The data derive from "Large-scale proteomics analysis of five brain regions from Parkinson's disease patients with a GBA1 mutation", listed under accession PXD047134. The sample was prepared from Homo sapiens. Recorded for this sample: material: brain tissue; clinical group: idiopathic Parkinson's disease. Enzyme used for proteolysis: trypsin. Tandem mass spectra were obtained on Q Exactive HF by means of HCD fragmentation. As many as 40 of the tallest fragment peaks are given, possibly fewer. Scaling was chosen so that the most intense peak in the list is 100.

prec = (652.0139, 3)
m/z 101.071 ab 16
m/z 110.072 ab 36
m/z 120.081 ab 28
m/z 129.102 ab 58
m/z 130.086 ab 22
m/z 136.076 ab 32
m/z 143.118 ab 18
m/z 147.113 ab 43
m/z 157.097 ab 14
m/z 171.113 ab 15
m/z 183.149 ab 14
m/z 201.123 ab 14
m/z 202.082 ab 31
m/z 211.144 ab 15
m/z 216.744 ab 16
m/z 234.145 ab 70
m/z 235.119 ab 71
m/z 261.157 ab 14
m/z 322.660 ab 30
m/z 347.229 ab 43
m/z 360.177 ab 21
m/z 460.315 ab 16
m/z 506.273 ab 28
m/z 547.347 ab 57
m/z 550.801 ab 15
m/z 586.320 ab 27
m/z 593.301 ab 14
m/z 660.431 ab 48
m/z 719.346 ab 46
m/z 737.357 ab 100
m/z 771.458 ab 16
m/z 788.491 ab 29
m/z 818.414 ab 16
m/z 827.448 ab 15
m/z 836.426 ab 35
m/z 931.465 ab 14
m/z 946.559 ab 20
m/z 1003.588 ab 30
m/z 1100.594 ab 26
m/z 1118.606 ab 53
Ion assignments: 101.071 imm. Q, 110.072 imm. H, 129.102 y1-H2O, 130.086 y1-NH3, 147.113 y1, 157.097 int. GV, 201.123 int. SL, 234.145 y2, 235.119 b2, 347.229 y3, 360.177 b8-H2O++, 460.315 y4, 506.273 b5, 547.347 y5, 550.801 y11-H2O++, 593.301 b6, 660.431 y6, 719.346 b8-H2O, 737.357 b8, 771.458 y7-NH3, 788.491 y7, 818.414 b9-H2O, 836.426 b9, 946.559 y9, 1003.588 y10, 1100.594 y11-H2O, 1118.606 y11
Candidate: HPSLASSGVN[+0.9840]GGTQLSILSK 0.99
Intensity explained: 78% | Bonds covered: 14 of 19 | Stretches of unproven order: H1-P2, S3-A5, S7-G8, G12-T13